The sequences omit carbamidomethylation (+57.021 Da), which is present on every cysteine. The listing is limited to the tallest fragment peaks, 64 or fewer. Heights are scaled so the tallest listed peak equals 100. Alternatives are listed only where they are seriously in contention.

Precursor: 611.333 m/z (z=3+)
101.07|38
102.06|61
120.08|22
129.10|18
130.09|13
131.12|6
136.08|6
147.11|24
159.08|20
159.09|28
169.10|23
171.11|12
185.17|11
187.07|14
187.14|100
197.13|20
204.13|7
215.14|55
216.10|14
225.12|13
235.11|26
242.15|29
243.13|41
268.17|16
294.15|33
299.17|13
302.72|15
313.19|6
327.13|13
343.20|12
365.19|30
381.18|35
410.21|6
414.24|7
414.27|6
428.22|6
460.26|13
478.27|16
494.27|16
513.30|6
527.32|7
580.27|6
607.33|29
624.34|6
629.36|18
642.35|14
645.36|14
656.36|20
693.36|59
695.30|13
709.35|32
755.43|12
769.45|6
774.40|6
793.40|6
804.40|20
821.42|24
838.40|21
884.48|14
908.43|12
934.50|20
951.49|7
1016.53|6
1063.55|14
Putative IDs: {"TLQALEIELQSQLAM(+15.99)K": "very strong, 99%"}
Mods: oxidation on M15
Intensity explained: 52%
Bond coverage: 13 of 15
Order taken from the database: T1-L2, S11-Q12
Fragment annotation: 147.11: y1; 294.15: y2; 365.19: y3; 478.27: y4; 693.36: y6; 821.42: y7; 934.50: y8; 1063.55: y9; 215.14: b2; 343.20: b3; 414.24: b4; 527.32: b5; 656.36: b6; 769.45: b7; 129.10: y1-H2O; 130.09: y1-NH3; 414.27: y4-CH4SO; 460.26: y4-H2O; 629.36: y6-CH4SO; 804.40: y7-NH3; 197.13: b2-H2O; 187.14: a2; 313.19: internal LQA; 101.07: imm. Q; 102.06: imm. E

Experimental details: Biological source: Homo sapiens. Cleaved with trypsin. The spectra were recorded with HCD fragmentation.